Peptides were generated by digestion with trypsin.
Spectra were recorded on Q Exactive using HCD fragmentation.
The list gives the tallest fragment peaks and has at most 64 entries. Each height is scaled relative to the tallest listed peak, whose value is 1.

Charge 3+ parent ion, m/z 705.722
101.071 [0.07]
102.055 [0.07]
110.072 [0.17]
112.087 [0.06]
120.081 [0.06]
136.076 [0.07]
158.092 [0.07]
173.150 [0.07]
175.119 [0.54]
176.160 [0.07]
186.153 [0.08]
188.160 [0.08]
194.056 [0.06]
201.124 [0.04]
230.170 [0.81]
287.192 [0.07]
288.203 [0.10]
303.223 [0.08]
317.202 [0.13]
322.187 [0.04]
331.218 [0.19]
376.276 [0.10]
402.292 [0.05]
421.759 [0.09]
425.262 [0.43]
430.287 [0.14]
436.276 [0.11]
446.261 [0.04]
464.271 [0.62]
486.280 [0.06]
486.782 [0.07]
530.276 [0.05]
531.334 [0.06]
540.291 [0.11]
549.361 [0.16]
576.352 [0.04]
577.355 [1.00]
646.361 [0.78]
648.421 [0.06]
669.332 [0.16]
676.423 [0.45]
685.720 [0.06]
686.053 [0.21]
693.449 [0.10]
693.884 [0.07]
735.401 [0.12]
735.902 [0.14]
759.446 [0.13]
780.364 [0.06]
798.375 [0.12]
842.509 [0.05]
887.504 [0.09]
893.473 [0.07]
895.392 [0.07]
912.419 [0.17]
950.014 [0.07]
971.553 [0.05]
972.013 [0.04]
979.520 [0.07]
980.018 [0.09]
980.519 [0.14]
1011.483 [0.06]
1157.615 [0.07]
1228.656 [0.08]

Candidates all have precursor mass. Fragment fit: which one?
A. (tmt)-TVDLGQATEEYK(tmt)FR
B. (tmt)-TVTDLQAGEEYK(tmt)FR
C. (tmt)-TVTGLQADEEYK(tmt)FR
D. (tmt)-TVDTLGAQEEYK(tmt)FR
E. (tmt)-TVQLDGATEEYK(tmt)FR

Answer: B
Matched b and y ions per candidate: 8 for A, 15 for B, 9 for C, 13 for D and 8 for E.

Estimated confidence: confident, 99%
Matched peaks: 230.170 intact tag | 646.361 b4 | 175.119 y1 | 331.218 b1 | 430.287 b2 | 735.902 y10++ M+1 | 759.446 b5 | 735.401 y10++ | 421.759 y4++ | 887.504 b6 | 303.223 a1 | 1228.656 y8 | 101.071 Imm-Q | 158.092 y1-NH3 | 102.055 Imm-E | 486.782 y5++ M+1 | 1157.615 y7 | 136.076 Imm-Y | 486.280 y5++ | 120.081 Imm-F | 531.334 b3 | 112.087 Imm-R-NH3 | 402.292 a2 | 842.509 y4 | 971.553 y5 | 322.187 y2